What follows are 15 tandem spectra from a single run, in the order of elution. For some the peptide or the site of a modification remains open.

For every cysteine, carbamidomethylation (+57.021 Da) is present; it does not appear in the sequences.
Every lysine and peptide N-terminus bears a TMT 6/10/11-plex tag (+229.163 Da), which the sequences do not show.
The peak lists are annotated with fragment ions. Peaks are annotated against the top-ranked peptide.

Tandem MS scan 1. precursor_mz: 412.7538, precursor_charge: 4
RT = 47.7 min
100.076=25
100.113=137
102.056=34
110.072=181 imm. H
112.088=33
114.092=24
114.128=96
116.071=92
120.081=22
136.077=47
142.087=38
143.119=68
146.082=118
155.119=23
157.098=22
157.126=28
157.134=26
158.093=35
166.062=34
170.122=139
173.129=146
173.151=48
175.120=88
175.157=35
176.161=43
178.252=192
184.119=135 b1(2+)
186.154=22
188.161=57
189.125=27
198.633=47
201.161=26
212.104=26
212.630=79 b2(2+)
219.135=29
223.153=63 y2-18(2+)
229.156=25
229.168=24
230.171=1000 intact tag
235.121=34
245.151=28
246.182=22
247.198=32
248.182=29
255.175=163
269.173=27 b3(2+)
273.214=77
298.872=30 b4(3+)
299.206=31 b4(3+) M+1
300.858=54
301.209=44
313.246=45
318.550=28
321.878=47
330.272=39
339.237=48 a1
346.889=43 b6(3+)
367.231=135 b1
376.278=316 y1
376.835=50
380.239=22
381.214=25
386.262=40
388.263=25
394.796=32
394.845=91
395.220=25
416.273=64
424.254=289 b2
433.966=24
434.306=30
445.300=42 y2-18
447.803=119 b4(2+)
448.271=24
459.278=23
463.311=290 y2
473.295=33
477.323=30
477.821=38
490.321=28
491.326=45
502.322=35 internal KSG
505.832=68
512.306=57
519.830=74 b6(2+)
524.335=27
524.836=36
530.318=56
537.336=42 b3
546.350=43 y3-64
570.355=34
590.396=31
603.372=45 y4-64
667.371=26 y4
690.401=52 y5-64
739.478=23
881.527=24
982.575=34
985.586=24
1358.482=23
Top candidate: HGLKSGM[+15.9949]SK
P(correct): 0.99
Calculated monoisotopic mass: 1646.9746 Da; Precursor error: +6.9 ppm; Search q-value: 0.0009

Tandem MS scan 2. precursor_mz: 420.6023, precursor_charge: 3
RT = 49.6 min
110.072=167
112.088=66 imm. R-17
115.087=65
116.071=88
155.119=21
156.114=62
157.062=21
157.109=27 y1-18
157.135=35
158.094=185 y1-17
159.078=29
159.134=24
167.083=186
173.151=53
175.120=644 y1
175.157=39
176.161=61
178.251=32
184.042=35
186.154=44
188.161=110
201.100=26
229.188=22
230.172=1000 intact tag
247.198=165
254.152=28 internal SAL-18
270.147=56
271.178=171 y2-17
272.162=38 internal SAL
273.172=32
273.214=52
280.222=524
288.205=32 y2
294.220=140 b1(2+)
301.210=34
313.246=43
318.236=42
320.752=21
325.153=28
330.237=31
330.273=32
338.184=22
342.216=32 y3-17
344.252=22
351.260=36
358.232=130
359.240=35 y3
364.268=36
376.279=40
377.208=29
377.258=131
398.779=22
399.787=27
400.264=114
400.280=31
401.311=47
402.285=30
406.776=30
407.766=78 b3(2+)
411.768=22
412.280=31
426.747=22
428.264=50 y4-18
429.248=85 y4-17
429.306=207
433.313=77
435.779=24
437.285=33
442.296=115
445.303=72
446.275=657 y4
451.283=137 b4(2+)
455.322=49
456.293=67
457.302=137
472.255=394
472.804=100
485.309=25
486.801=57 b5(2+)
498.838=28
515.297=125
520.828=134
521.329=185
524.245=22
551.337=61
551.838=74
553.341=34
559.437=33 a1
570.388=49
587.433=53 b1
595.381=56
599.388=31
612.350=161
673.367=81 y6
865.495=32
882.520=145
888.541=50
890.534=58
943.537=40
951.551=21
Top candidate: KP[+15.9949]NSALR
P(correct): 0.70
Other possibilities: none of these, probability 0.30

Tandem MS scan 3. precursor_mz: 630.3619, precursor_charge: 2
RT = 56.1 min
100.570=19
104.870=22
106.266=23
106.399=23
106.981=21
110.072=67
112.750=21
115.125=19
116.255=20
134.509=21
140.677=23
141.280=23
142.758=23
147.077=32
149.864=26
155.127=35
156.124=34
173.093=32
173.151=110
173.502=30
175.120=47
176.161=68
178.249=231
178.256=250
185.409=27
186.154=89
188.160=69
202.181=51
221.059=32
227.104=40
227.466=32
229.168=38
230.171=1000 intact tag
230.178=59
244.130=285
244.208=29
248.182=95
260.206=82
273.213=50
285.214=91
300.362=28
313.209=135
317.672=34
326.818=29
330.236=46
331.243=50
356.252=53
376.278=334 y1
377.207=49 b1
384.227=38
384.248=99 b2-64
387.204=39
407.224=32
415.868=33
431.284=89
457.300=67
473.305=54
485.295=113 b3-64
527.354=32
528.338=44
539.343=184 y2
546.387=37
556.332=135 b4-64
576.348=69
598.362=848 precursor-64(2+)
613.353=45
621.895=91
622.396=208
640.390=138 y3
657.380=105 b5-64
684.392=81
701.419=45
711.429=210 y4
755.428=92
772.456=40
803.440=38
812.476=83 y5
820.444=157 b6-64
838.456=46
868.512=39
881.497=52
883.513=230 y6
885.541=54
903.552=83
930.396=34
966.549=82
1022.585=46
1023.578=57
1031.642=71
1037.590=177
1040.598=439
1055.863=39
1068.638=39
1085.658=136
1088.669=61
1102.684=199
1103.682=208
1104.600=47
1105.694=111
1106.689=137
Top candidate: M[+15.9949]ATATYK
P(correct): 0.90
Calculated monoisotopic mass: 1258.6997 Da; Precursor error: +7.6 ppm; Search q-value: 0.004

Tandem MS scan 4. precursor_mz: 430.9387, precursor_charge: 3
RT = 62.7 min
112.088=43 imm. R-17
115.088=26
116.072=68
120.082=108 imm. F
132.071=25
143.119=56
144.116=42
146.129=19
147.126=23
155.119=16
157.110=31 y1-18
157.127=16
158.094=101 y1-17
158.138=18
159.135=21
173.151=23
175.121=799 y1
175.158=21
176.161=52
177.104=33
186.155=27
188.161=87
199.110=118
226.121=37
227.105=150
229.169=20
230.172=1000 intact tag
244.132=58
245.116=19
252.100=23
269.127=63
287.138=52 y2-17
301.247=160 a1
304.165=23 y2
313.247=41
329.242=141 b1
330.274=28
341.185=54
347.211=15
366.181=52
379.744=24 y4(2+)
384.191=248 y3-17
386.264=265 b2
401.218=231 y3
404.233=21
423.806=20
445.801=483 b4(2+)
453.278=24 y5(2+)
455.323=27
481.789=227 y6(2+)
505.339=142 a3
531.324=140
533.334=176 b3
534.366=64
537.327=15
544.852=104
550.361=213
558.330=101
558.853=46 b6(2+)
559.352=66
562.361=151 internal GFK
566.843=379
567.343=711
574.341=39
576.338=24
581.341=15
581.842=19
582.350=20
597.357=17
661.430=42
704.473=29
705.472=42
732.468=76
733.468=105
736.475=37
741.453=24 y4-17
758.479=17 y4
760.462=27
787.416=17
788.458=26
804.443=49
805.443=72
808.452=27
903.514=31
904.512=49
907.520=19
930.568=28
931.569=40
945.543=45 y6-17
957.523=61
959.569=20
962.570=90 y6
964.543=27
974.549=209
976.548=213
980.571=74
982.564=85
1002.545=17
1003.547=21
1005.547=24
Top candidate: VGFKPER
P(correct): 0.99
Calculated monoisotopic mass: 1289.7862 Da; Precursor error: +6.3 ppm; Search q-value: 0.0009

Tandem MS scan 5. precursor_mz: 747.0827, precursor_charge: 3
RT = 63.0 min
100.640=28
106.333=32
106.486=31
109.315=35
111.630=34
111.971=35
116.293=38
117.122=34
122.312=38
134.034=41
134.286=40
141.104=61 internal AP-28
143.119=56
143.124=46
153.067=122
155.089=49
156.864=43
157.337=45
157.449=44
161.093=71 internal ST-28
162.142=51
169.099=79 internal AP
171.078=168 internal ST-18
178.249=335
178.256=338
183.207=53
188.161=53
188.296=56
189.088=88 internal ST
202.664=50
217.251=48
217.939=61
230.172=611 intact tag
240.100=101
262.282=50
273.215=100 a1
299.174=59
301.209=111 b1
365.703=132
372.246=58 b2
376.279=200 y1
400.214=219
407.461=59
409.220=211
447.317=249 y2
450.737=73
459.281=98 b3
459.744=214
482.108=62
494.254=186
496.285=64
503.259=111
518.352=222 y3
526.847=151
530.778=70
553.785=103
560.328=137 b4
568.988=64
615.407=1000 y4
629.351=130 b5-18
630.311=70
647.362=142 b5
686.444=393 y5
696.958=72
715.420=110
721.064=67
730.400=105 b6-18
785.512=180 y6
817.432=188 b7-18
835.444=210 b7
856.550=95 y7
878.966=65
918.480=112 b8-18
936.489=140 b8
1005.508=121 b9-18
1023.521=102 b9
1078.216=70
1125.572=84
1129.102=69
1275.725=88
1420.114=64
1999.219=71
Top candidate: AASTSTSTSTSTAAVAPAAK
P(correct): 0.99
Calculated monoisotopic mass: 2238.2109 Da; Precursor error: +6.9 ppm; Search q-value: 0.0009

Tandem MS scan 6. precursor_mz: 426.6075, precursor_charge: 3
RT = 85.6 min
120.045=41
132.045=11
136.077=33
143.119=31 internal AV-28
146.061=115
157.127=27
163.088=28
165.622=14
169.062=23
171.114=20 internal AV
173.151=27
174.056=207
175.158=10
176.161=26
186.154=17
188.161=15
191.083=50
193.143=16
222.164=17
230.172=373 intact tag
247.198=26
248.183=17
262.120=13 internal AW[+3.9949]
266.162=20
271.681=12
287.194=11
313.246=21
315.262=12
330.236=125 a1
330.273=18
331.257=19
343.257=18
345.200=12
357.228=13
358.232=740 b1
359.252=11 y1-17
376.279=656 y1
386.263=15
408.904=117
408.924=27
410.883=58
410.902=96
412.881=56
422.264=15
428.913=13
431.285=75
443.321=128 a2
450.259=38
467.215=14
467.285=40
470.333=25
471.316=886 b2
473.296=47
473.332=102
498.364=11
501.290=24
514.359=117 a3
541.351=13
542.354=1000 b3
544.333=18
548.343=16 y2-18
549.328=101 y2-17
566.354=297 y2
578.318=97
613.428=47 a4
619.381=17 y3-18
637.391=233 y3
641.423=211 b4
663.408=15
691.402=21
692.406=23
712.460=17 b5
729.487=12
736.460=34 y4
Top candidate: QLAVAW[+3.9949]K
P(correct): 0.90
Calculated monoisotopic mass: 1276.7909 Da; Precursor error: +7.6 ppm; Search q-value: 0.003

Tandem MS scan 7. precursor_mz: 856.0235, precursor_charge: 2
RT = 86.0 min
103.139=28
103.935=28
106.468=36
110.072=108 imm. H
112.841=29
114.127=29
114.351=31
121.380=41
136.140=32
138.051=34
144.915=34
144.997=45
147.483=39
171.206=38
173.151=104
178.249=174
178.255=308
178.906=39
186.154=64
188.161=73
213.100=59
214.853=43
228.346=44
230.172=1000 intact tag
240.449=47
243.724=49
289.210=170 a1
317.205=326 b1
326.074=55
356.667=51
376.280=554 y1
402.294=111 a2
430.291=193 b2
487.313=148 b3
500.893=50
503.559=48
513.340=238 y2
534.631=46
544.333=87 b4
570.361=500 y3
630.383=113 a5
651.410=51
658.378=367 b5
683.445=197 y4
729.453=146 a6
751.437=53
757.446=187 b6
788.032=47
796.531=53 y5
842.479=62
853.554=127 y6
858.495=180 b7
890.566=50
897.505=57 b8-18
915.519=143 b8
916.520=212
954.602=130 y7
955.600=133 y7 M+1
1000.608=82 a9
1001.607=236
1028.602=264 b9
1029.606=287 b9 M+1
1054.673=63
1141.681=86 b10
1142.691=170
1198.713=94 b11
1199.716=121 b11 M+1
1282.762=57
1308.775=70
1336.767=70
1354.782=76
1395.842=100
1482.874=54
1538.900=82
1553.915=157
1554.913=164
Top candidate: SLGGNVTGLLGHK
P(correct): 0.99
Calculated monoisotopic mass: 1710.0194 Da; Precursor error: +7.6 ppm; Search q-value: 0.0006

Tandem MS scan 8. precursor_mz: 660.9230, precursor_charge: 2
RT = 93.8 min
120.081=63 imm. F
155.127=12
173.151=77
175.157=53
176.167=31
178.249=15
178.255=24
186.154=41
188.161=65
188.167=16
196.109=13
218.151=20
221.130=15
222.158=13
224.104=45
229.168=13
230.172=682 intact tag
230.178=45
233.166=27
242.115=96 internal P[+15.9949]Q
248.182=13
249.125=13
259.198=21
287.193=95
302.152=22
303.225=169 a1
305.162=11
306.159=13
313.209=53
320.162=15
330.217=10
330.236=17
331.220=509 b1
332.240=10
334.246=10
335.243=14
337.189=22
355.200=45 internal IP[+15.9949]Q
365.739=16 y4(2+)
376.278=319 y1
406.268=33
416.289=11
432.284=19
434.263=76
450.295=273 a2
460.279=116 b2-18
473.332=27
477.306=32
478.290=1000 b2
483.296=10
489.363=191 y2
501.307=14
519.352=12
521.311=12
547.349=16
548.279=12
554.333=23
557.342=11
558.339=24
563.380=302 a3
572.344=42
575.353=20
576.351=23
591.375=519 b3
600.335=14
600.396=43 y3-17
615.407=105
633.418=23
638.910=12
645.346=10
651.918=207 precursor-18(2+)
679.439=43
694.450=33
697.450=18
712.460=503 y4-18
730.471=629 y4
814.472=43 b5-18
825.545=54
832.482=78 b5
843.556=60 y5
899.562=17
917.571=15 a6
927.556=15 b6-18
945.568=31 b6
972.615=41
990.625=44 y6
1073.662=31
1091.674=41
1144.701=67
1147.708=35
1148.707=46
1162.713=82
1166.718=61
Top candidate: TFIP[+15.9949]QIK
P(correct): 0.50
Other possibilities: none of these, probability 0.50

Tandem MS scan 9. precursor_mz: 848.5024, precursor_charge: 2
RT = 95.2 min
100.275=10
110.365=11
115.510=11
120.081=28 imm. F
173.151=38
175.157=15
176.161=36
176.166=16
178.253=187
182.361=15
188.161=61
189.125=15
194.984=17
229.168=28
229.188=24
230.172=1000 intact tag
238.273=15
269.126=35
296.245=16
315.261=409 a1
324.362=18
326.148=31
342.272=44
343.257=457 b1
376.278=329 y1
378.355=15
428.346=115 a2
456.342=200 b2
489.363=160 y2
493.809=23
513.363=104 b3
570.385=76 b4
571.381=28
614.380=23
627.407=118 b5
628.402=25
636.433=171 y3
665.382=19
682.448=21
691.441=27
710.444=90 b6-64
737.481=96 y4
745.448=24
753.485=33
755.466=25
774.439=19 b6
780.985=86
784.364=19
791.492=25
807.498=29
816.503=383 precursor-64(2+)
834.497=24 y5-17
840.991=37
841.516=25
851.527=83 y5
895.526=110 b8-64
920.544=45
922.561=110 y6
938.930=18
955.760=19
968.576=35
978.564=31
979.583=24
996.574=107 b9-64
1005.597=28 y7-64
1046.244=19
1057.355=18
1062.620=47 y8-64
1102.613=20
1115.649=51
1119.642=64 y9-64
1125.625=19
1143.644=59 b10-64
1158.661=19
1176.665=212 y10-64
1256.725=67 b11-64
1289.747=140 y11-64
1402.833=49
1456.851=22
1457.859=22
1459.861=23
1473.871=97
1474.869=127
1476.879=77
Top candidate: IIGGGM[+15.9949]ANTFLK
P(correct): 0.99
Calculated monoisotopic mass: 1694.9795 Da; Precursor error: +6.3 ppm; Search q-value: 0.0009

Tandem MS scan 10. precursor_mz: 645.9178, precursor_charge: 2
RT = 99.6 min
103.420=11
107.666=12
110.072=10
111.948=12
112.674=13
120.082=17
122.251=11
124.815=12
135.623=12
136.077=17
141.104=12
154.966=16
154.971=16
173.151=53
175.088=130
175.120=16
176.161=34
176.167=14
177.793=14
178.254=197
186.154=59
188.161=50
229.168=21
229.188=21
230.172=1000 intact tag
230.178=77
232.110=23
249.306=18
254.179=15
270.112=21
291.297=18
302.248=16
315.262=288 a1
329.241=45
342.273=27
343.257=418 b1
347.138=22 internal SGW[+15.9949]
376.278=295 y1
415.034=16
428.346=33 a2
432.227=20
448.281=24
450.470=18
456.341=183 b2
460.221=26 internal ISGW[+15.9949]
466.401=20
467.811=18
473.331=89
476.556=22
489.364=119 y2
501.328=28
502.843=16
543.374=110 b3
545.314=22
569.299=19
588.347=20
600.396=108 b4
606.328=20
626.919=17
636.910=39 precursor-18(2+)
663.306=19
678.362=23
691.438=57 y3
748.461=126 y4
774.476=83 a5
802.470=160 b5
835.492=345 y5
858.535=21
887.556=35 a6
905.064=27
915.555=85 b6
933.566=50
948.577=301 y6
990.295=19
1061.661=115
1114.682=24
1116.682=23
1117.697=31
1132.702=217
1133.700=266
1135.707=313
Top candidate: IISGW[+15.9949]LK
P(correct): 0.90
Calculated monoisotopic mass: 1289.8113 Da; Precursor error: +7.5 ppm; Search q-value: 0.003

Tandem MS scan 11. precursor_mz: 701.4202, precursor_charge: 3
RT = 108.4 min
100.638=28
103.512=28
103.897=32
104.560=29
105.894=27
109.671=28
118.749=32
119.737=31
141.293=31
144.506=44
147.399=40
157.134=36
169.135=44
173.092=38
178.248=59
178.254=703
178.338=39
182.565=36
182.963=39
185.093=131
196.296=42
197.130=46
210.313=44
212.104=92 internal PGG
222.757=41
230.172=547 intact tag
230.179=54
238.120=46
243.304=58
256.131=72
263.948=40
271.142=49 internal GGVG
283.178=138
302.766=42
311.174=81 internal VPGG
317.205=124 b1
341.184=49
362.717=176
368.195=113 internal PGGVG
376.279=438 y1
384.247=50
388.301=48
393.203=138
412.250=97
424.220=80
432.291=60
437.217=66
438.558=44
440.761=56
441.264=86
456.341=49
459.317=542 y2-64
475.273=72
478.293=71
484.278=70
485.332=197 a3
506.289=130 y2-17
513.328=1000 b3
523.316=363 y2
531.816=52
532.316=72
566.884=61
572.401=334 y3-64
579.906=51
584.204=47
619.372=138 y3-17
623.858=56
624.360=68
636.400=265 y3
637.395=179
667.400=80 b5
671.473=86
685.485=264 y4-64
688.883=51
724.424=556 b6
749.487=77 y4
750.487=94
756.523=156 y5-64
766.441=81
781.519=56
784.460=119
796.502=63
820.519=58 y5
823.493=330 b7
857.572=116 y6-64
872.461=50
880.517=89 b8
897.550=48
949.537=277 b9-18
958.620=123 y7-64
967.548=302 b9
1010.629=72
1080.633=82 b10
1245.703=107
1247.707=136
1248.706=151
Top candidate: SPVPGGVGSLTTALIM[+15.9949]K
P(correct): 0.99
Calculated monoisotopic mass: 2101.2223 Da; Precursor error: +7.8 ppm; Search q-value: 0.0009

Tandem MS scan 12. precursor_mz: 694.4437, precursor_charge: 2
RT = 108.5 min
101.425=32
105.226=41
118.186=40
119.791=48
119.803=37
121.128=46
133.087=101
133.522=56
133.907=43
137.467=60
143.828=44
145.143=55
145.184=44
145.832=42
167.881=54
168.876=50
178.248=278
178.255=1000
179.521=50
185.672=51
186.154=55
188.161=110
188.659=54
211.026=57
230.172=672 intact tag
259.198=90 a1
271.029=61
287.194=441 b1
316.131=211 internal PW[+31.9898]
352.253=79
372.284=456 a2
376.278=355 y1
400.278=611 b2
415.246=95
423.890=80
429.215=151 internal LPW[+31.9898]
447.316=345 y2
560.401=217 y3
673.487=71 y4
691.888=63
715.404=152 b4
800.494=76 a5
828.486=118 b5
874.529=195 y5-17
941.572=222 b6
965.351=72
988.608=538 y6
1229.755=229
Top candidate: GLPW[+31.9898]LLAK
P(correct): 0.90
Calculated monoisotopic mass: 1386.8641 Da; Precursor error: +6.3 ppm; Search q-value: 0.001

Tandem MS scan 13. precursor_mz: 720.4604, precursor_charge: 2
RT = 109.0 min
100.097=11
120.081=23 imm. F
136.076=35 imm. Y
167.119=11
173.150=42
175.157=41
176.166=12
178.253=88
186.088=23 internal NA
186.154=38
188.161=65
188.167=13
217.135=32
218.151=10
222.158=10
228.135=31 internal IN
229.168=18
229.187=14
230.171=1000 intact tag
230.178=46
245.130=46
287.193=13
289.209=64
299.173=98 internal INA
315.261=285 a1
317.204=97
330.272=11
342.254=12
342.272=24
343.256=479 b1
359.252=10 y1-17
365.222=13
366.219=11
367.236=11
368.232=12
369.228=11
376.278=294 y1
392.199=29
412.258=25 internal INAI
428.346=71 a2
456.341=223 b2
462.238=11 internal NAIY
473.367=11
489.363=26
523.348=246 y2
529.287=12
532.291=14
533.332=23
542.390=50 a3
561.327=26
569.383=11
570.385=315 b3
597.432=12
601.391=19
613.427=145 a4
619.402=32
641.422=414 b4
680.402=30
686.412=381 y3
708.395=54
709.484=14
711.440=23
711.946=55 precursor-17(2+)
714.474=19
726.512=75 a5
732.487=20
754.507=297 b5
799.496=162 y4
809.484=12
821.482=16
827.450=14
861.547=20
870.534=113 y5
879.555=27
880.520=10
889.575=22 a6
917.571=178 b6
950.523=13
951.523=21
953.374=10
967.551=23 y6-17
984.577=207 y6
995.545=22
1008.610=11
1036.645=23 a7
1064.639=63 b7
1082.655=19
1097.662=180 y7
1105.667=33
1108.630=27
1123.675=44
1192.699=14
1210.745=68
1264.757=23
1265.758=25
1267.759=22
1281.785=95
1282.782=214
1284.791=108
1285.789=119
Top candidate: LINAIYFK
P(correct): 0.99
Calculated monoisotopic mass: 1438.8954 Da; Precursor error: +7.6 ppm; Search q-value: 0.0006

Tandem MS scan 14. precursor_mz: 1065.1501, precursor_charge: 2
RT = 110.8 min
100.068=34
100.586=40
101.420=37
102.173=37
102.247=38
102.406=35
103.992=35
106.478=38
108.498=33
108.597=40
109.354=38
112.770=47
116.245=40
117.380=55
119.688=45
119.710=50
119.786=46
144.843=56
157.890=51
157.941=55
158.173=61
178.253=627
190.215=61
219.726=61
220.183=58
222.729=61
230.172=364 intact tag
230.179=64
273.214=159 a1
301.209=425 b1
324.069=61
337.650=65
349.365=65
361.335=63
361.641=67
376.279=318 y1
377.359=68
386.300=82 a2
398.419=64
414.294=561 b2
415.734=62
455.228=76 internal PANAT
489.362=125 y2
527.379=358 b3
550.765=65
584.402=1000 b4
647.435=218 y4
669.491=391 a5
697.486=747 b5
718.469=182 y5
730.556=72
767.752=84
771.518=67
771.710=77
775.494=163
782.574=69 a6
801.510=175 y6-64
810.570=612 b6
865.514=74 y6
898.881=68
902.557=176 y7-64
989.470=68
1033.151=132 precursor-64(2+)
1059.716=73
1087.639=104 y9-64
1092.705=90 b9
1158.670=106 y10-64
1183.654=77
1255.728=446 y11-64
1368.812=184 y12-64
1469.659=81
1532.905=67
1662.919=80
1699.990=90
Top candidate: AILGILPANATM[+15.9949]AGTLK
P(correct): 0.99
Calculated monoisotopic mass: 2128.2695 Da; Precursor error: +7.6 ppm; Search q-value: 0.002

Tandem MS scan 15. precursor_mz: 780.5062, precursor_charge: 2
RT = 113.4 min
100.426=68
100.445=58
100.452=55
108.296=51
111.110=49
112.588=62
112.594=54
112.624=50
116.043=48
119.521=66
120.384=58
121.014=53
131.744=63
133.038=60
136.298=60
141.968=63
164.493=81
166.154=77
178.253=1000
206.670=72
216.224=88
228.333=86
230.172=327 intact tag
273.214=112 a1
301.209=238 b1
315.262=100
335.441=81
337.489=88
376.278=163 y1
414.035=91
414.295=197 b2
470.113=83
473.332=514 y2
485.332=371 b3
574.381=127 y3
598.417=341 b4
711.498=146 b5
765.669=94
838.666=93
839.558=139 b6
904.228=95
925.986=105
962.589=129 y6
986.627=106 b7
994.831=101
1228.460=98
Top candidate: ALAILQFTPK
P(correct): 0.99
Calculated monoisotopic mass: 1558.9852 Da; Precursor error: +8.1 ppm; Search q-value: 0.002

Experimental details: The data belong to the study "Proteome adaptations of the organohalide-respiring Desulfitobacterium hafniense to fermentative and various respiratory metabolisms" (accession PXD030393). This one is from Desulfitobacterium hafniense DCB-2. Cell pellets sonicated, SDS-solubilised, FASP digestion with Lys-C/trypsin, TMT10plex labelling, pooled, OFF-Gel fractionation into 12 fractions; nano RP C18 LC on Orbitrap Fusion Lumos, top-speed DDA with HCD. Conditions of this sample: strain: DCB-2; material: cells; extract: OFF-Gel peptide fraction; fraction: 12. Digest: trypsin. Instrument and fragmentation method: Orbitrap Fusion Lumos, HCD.